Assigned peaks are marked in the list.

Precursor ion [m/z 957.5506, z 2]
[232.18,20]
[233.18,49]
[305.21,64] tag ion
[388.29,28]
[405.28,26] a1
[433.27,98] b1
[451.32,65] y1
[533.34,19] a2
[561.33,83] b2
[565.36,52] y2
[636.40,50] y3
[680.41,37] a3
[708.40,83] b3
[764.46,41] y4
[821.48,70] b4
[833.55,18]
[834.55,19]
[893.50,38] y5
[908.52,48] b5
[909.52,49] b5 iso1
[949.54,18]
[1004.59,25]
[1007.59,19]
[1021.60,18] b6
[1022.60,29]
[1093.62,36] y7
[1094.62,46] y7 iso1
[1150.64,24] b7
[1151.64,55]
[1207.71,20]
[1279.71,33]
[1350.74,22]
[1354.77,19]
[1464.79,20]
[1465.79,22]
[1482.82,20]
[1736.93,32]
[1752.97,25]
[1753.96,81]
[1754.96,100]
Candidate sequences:
  [TMTpro]-QQFLSLEQANK[TMTpro], probability 0.99
PTMs: a TMTpro tag on the N-terminus and a TMTpro tag on K11 | Monoisotopic mass: 1913.0868 Da | Explained intensity: 58% | Source protein: Mitotic interactor and substrate of PLK1 (MISP, Q8IVT2) | Species: Homo sapiens | Measured neutral mass: 1913.087 Da

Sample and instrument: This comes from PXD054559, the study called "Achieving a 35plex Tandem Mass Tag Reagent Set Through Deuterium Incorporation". Sample species: Homo sapiens. The sample: material: cells. Proteolysis: trypsin. Peptides were fragmented with HCD.